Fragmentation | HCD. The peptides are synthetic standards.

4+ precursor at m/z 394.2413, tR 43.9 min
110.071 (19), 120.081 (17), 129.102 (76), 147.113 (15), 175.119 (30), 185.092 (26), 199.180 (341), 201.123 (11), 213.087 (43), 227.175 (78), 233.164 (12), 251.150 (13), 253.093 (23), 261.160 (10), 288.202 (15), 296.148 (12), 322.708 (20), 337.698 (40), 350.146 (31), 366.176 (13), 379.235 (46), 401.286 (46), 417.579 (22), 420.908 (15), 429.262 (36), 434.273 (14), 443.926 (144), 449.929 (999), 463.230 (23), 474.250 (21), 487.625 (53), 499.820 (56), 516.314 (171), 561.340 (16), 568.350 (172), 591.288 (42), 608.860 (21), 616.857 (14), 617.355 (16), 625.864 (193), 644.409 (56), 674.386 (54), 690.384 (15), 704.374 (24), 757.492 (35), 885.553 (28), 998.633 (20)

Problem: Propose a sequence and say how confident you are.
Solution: LLPDHLQLKDILR (prob. 0.99)

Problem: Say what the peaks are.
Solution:
110.071 Imm-H
175.119 y1
185.092 internal-PD-CO
199.180 a2
213.087 internal-PD
227.175 b2
251.150 internal-HL
253.093 internal-DH
288.202 y2
322.708 y5^2+
337.698 y11^4+
350.146 internal-PDH
366.176 internal-DHL
379.235 y9^3+
401.286 y3
417.579 y10^3+
434.273 y7-H2O^2+
449.929 y11^3+
463.230 internal-LPDH
487.625 y12^3+
499.820 y8^2+
516.314 y4
568.350 y9^2+
591.288 internal-PDHLQ
616.857 y10-H2O^2+
617.355 y10-NH3^2+
625.864 y10^2+
644.409 y5
674.386 y11^2+
704.374 internal-PDHLQL
757.492 y6
885.553 y7
998.633 y8